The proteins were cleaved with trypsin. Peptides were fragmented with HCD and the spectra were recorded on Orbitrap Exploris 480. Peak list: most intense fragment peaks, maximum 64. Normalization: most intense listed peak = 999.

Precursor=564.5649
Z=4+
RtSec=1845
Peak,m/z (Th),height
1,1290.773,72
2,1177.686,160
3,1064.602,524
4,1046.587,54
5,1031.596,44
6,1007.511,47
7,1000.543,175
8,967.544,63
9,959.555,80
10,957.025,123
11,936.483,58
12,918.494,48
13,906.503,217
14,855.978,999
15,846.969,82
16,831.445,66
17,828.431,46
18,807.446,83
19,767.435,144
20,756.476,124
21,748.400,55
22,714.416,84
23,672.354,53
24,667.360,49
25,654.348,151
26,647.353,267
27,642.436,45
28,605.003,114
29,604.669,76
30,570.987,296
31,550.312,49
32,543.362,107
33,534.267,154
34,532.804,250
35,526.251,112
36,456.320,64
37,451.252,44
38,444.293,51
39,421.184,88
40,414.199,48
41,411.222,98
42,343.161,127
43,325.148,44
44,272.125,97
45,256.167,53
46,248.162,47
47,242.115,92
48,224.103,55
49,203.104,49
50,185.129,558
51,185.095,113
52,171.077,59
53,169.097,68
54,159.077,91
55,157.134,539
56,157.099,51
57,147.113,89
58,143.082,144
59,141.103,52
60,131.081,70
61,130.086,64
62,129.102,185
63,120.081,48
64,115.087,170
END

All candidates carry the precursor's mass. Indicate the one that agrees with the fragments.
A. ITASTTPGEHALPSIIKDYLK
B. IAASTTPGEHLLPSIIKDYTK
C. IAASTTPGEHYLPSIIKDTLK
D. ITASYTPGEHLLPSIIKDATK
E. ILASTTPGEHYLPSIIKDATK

(B)
Counting the matched b and y ions gives 2 for A, 22 for B, 13 for C, 2 for D and 3 for E.

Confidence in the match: near certain, 99%
Fragment assignments: 115.09 = int(AA-CO); 129.10 = y1-H2O; 130.09 = y1-NH3; 131.08 = int(AS-CO); 143.08 = int(AA); 147.11 = y1; 157.13 = a2; 159.08 = int(AS); 185.13 = b2; 203.10 = int(TT); 248.16 = y2; 256.17 = b3; 411.22 = y3; 421.18 = int(PGEH); 526.25 = y4; 532.80 = y9^2; 534.27 = int(PGEHL); 570.99 = y15^3; 604.67 = y16^3; 605.00 = y16^3 isotope; 647.35 = int(PGEHLL); 654.35 = y5; 667.36 = y18^3; 714.42 = y12^2; 767.44 = y6; 807.45 = y14^2; 846.97 = y15-H2O^2; 855.98 = y15^2; 906.50 = y16^2; 957.03 = y17^2; 967.54 = y8; 1000.54 = y18^2; 1046.59 = y9-H2O; 1064.60 = y9; 1177.69 = y10; 1290.77 = y11